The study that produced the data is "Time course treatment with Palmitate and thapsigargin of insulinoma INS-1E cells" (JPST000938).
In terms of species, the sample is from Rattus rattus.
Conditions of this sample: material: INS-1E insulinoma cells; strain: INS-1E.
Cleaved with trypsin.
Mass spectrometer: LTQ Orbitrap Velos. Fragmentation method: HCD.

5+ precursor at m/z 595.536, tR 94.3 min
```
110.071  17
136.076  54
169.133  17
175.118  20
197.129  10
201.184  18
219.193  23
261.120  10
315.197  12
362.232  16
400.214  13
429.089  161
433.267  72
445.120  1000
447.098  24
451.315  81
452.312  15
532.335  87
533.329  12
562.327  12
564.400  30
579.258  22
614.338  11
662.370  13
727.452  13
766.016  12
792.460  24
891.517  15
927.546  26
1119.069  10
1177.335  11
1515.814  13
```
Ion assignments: b3 at 532.335, y1 at 451.315, b2 at 433.267, Imm-Y at 136.076, y2 at 564.400, y5 at 927.546, b5 at 792.460, b1 at 362.232, b6 at 891.517, y1 isotope at 452.312, y3 at 727.452, y7++ at 562.327
Peptide call: [iTRAQ8plex]-GAVPYVQAFDSLLANPVAEYLK[iTRAQ8plex], probability 90%
Mods: an iTRAQ 8-plex tag on the N-terminus and an iTRAQ 8-plex tag on K22; Formula: C125[13C]14H217N31[15N]2O38; Cleavages seen: 10 of 21; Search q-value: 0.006; Neutral mass: 2972.644 Da; Stretches of unproven order: P4-Y5, Q7-N15, P16-V17, A18-E19